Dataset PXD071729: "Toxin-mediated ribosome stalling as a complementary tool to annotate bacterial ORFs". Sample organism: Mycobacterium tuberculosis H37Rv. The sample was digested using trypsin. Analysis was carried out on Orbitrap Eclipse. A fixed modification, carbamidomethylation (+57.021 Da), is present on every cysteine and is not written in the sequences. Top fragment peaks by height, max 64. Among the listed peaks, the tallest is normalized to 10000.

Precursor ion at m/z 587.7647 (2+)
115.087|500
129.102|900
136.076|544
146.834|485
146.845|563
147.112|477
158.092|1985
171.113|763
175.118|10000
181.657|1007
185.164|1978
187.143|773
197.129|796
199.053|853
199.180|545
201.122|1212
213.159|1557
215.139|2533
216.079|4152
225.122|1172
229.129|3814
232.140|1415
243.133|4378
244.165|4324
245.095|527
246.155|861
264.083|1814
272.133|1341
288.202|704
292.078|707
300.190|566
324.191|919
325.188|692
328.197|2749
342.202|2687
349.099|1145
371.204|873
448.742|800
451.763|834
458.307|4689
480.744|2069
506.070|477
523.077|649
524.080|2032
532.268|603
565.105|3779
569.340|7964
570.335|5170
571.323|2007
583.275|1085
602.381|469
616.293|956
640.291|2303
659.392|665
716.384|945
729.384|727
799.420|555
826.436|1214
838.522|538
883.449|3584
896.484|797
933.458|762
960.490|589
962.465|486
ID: CMGPLGAEDPK, 85%
Cleavages seen: 5 of 10
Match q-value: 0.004
Species: Mycobacterium tuberculosis
Observed mass: 1173.515 Da
Peptide ends: one end was not made by the enzyme
Assigned peaks:
129.102: y1-H2O
147.112: y1
244.165: y2
264.083: a2
292.078: b2
349.099: b3
616.293: y6
826.436: y8
883.449: y9